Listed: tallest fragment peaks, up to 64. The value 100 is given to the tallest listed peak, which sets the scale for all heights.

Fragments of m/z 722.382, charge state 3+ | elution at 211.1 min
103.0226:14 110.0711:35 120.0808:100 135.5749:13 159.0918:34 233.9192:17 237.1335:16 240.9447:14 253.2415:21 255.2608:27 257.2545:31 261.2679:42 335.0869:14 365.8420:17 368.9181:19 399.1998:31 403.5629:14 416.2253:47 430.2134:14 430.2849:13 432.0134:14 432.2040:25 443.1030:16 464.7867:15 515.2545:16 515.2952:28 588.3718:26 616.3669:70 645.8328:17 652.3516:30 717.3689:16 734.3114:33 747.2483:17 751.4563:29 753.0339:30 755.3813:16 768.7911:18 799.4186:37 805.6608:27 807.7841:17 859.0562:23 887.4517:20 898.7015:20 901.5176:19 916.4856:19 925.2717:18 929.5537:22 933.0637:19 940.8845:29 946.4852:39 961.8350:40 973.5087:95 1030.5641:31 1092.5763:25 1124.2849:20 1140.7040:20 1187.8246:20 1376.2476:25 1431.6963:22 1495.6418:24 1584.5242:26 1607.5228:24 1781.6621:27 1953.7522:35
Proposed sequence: [TMT6plex]-SLWWNGFVFFHVPGSR
Assignment confidence: 0.99
Not ruled out: none close
Modified residues: a TMT 6/10/11-plex tag on the N-terminus | Elemental formula: C104[13C]4H146N25[15N]O22 | Theoretical neutral mass: 2164.1210 Da | Backbone bonds with an ion: 9 of 15 | Species: Mytilus galloprovincialis | Order taken from the database: S1-L2, W4-N5, F7-V8, P13-R16
Peak labels: y4+ at 416.2253, y5+ at 515.2952, y6+ at 652.3516, y7+ at 799.4186, y8+ at 946.4852, b2+ at 430.2849, b3+ at 616.3669, b5+ at 916.4856, b6+ at 973.5087, y4-NH3+ at 399.1998, a3+ at 588.3718, internal FFH at 432.2040, imm(H) at 110.0711, imm(F) at 120.0808, imm(W) at 159.0918

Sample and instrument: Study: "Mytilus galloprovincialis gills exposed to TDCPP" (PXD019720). The specimen is from Mytilus galloprovincialis. Experimental condition: run type: fraction series; material: gills; mixed conditions: control, solvent control (acetone) and TDCPP 10 µg/L at 7 and 28 days; extract: high pH reversed-phase peptide fraction; fraction: fraction 8. Peptides were produced with trypsin as the protease. The data come from LTQ Orbitrap Elite.